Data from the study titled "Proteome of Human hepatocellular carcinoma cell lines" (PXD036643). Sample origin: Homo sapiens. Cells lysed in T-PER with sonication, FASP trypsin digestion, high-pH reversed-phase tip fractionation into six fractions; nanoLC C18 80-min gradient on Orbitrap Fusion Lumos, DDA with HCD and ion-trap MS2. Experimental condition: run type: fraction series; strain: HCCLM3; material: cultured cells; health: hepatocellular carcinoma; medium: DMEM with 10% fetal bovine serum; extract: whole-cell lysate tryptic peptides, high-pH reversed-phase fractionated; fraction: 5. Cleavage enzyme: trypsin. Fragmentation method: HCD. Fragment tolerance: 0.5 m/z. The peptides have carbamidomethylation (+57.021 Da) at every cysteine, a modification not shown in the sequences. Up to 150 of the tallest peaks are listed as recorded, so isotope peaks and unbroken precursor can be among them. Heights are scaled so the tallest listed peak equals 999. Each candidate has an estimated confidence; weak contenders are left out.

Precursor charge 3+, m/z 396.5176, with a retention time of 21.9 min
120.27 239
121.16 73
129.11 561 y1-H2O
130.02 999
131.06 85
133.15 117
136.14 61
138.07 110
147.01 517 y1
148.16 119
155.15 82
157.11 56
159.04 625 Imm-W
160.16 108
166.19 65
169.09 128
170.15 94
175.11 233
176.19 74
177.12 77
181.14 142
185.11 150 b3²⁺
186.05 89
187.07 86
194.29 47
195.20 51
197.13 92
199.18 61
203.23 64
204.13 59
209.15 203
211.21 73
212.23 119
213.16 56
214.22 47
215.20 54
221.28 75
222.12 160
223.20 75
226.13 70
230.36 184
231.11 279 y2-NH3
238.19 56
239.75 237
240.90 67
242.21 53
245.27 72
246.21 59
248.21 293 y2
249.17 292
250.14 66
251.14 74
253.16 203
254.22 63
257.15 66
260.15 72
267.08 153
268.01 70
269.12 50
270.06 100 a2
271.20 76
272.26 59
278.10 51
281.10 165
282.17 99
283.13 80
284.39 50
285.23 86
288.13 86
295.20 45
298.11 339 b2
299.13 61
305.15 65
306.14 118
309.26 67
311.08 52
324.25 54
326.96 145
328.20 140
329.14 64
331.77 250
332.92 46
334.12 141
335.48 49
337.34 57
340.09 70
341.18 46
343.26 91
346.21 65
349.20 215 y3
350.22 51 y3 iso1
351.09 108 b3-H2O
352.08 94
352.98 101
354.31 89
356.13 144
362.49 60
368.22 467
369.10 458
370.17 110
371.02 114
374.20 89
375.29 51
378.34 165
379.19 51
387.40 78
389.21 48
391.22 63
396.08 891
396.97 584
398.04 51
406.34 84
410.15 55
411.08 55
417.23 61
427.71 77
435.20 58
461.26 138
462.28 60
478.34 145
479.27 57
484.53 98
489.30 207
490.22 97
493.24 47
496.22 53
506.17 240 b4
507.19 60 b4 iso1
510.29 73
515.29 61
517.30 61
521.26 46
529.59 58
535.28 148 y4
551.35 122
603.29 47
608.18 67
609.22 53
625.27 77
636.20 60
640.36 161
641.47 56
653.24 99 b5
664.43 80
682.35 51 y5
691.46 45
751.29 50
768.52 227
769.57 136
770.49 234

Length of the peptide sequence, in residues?
The peptide has 9 residues.

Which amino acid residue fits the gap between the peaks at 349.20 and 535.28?
The spacing comes out at 186.08. That corresponds to tryptophan (W), residue mass 186.08.

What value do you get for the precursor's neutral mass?
1186.531 Da. Working: subtract the proton mass 1.00728 from the m/z, then multiply by 3.

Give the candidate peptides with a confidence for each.
CHAHFWTTK
Confidence: 0.99

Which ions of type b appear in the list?
b2, b3, b4 and b5.

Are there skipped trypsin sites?
None were missed.

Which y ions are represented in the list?
y1, y2, y3, y4 and y5.

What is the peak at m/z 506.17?
What appears at m/z 506.17 is b4, namely the first 4 residues (CHAH), charge 1+.